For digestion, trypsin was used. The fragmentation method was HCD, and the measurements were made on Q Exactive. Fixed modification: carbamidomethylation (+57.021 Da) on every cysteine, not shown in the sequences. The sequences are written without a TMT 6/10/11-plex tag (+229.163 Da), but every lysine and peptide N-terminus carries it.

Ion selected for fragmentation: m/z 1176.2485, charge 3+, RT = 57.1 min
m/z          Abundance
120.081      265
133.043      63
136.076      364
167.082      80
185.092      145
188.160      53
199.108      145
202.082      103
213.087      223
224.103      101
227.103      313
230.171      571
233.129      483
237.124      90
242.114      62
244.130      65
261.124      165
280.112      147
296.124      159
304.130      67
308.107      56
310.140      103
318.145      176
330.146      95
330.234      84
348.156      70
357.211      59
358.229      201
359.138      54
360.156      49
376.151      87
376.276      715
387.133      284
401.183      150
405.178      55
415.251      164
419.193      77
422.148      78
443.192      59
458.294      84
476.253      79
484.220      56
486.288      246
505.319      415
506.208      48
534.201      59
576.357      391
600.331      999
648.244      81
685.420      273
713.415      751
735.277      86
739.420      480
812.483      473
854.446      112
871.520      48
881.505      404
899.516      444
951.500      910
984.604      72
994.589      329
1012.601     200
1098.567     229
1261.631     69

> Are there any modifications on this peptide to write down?
No modifications to list.

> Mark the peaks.
600.331	b4
951.500	y6
713.415	b5
376.276	y1
230.171	intact tag
233.129	int PY-CO
739.420	y4
812.483	b6
899.516	b7
505.319	y2
881.505	b7-H2O
576.357	y3
136.076	immonium Y
994.589	b8-H2O
227.103	int PE
387.133	int PEC
685.420	a5
120.081	immonium F
486.288	b3
1098.567	y7
213.087	int PD
358.229	b1
1012.601	b8
318.145	int PYG
261.124	int PY
415.251	b2
280.112	int CF-CO
185.092	int SP
199.108	int PE-CO
854.446	y5
202.082	int NS
330.146	int SPY-H2O
376.151	int PDY
735.277	int PECFNS
458.294	a3
330.234	a1
648.244	int PECFN
167.082	int SP-H2O
476.253	y6^2
422.148	int CFN
419.193	int PYGT
984.604	a8
348.156	int SPY
1261.631	y8
133.043	immonium C(cam)
534.201	int PECF
308.107	int CF
405.178	int SPYG
360.156	int FPD
871.520	a7

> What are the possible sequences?
QGANIVSLPECFNSPYGTTYFPDYAEK (very strong)